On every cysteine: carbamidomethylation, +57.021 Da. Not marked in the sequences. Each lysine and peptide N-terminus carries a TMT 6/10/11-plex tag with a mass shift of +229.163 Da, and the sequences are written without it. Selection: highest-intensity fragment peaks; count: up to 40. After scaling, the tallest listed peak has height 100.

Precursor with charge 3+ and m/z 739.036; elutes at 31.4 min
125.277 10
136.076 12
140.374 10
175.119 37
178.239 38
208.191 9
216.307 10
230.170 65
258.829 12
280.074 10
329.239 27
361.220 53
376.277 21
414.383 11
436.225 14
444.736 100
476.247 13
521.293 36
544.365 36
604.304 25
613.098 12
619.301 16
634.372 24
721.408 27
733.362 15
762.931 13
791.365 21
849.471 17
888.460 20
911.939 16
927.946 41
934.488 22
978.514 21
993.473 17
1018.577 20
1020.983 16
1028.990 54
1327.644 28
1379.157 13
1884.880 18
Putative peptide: YQISQEAYDQRQDSVR
Assignment confidence: confident, 99%
Alternatives: none close
Modifications: only the fixed ones | Formula: C91[13C]4H148N27[15N]O33 | Calculated mass: 2214.0868 Da | Intensity explained: 61% | Taxon: Felis catus | Measured neutral mass: 2214.086 Da
Interpreted peaks:
125.277 10 unknown
136.076 12 imm(Y)
140.374 10 unknown
175.119 37 y1
178.239 38 unknown
208.191 9 unknown
216.307 10 unknown
230.170 65 cleaved tag
258.829 12 unknown
280.074 10 unknown
329.239 27 unknown
361.220 53 y3
376.277 21 unknown
414.383 11 unknown
436.225 14 y7-NH3^2
444.736 100 y7^2
476.247 13 y4
521.293 36 b2
544.365 36 unknown
604.304 25 y5
613.098 12 unknown
619.301 16 y10^2
634.372 24 b3
721.408 27 b4
733.362 15 parent-NH3^3
762.931 13 unknown
791.365 21 y13^2
849.471 17 b5
888.460 20 y7
911.939 16 y15^2
927.946 41 b13^2
934.488 22 unknown
978.514 21 b6
993.473 17 unknown
1018.577 20 unknown
1020.983 16 unknown
1028.990 54 unknown
1327.644 28 b9
1379.157 13 unknown
1884.880 18 unknown

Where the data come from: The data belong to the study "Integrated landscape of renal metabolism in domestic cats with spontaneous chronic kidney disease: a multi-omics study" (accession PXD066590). Origin (species): Felis catus. Sample details: material: kidney medulla. Protease used: trypsin. The experiment used Orbitrap Fusion Lumos as its mass spectrometer.